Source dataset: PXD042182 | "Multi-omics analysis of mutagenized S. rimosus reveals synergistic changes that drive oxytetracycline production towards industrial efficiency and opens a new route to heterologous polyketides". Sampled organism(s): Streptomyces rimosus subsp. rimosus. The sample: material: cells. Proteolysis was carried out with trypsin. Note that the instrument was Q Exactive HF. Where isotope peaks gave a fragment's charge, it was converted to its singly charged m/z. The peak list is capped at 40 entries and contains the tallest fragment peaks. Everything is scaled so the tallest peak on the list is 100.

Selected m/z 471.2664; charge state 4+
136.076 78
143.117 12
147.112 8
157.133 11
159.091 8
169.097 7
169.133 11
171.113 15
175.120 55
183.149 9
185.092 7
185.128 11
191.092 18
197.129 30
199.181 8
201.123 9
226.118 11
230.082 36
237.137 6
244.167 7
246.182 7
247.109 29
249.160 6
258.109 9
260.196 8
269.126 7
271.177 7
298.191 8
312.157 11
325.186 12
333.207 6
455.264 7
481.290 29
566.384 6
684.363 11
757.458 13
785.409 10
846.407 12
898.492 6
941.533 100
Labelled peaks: none made
Proposed peptide: no reliable match
Measured neutral mass: 1881.036 Da